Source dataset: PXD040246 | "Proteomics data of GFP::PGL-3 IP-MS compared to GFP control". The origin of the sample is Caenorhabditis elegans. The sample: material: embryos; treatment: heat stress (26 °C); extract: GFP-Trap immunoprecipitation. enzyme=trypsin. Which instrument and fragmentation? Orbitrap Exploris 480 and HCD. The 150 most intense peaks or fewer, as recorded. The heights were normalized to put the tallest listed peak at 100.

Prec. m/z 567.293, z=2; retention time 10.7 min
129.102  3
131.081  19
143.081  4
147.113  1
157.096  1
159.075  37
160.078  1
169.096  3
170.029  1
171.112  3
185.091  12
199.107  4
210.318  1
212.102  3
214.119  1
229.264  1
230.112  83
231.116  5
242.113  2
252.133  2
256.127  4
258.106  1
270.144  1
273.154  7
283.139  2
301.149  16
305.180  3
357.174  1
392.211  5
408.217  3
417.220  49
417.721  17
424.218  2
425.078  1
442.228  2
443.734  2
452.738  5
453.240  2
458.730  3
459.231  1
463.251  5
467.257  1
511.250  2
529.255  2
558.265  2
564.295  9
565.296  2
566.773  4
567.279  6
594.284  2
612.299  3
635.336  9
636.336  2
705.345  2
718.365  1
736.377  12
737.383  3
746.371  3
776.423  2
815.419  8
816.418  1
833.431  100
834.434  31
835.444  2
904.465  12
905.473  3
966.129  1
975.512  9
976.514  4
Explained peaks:
- y1, 147.113
- y3, 305.180
- y4, 392.211
- y5, 463.251
- y6, 564.295
- y7, 635.336
- y8, 736.377
- y9, 833.431
- y9++, 417.220
- y10, 904.465
- y10++, 452.738
- y11, 975.512
- b2, 159.075
- b3, 230.112
- b4, 301.149
- y1-H2O, 129.102
- y8-H2O, 718.365
- y9-H2O, 815.419
- y9-H2O++, 408.217
- y10-H2O++, 443.734
- b3-H2O, 212.102
- b4-H2O, 283.139
- a2, 131.081
- a4, 273.154
- internal AA, 143.081
- internal AP, 169.096
- internal PT-CO, 171.112
- internal PT, 199.107
- internal AAA, 214.119
- internal APT-H2O, 252.133
- internal APT, 270.144
- internal PTATA, 442.228
- internal PTATAS, 529.255
- b2 13C, 160.078
- b3 13C, 231.116
- y9++ 13C, 417.721
- y10++ 13C, 453.240
- y6 13C, 565.296
- y7 13C, 636.336
- y8 13C, 737.383
- y9-H2O 13C, 816.418
- y9 13C, 834.434
- y9 13C2, 835.444
- y10 13C, 905.473
- y11 13C, 976.514
Rank 1: SAAAPTATASTGK
Probability: 99%
Modifications: none
Chemical formula: C46H80N14O19
Calculated monoisotopic mass: 1132.5724 Da
Explained intensity: 89%
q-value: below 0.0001
Protein: glutamate--tRNA ligase (ears-1, Q23315)
Order taken from the database: S1-A2, T11-G12